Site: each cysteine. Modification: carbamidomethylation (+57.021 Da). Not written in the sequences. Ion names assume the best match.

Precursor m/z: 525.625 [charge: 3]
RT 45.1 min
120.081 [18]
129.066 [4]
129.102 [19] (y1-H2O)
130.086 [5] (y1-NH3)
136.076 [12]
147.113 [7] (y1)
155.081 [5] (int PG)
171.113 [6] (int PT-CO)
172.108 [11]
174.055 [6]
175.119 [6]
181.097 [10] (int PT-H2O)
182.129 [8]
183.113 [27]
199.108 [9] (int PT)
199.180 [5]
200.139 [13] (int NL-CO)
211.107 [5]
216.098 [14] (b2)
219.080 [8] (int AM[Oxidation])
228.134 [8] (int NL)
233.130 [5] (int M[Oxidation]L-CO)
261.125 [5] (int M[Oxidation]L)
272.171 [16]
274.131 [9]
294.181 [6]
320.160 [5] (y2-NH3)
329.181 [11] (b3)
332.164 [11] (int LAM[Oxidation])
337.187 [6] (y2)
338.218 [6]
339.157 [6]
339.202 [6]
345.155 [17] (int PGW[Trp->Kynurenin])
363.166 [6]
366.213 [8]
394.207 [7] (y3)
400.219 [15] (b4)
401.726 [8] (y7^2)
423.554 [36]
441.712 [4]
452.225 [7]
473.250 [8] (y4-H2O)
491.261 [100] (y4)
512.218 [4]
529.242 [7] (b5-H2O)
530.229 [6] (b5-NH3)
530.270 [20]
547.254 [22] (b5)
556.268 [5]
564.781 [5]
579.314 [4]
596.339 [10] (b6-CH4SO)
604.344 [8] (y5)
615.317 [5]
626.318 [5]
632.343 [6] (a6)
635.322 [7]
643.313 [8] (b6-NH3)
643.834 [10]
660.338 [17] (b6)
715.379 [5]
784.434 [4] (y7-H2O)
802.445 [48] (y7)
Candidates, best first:
* TNLAM[Oxidation]LIPTIPGW[Trp->Kynurenin]K: 90%
Mods: oxidation on M5 and oxidation to kynurenine on W13
Chemical formula: C72H119N17O20S
Matched intensity: 61%
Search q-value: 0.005
Taxon: Acetivibrio thermocellus
Observed mass: 1573.853 Da
Order not fixed by the main ion series: T1-N2, P8-T9

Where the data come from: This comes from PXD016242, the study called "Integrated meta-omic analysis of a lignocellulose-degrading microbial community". Recorded for this sample: organism: SEM1b microbial consortium (Ruminiclostridium thermocellum, Coprothermobacter proteolyticus, Methanothermobacter thermautotrophicus and others); material: cells from culture; medium: spruce cellulose medium; time: 18 h. The protease here was trypsin. The instrument was Q Exactive, and the fragmentation method was HCD.